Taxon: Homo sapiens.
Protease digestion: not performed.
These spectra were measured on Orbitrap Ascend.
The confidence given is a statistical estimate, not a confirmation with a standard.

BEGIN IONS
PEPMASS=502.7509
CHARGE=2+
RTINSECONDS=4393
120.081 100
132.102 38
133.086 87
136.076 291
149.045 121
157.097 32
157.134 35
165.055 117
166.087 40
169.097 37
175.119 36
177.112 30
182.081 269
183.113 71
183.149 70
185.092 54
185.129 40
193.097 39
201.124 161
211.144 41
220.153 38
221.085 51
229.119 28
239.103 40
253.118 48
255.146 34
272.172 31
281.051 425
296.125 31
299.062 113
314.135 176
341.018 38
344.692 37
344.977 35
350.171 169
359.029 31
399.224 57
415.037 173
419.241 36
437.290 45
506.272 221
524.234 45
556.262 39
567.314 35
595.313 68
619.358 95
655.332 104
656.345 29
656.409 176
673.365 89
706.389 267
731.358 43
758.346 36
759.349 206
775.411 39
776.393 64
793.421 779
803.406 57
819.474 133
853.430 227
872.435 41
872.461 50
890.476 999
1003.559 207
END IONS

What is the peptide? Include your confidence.
EVPTDLPAY (highly likely, 95%)

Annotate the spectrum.
136.076 = Imm-Y; 182.081 = y1; 201.124 = a2; 229.119 = b2; 253.118 = y2; 350.171 = y3; 524.234 = b5-H2O; 655.332 = b6

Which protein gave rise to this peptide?
Trophoblast glycoprotein (TPBG, Q13641), residues 84 to 92.